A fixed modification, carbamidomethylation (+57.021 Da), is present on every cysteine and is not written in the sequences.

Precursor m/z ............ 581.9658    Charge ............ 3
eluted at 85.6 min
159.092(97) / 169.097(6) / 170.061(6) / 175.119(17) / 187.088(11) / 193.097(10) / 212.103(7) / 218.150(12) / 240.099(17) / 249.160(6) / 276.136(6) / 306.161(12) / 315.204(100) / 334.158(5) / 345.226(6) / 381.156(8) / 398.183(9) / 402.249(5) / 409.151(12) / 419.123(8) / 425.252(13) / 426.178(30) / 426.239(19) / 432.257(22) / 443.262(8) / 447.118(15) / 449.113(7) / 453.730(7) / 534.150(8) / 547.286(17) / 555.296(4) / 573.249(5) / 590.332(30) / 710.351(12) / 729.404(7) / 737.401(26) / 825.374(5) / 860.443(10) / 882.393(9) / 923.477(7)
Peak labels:
- y1 +R, 175.119
- y3 +IN, 402.249
- y6 +NNV, 729.404
- y7 +M, 860.443
Top candidate: QLSAEANAVMNNVINR
Confidence: probable, 90%
Precursor error: +1.3 ppm
Share of listed intensity explained: 6%
Neutral mass: 1742.876 Da
Residues the ladder does not order: Q1-V9, N11-V13, I14-N15

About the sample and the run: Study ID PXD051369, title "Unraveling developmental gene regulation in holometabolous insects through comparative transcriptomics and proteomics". Taxonomy: Bombyx mori. The sample: material: whole animal; time: pupa, day 3 post-pupation; stage: pupa. Proteolysis: trypsin. MS2 spectra: HCD, acquired on Orbitrap Exploris 480.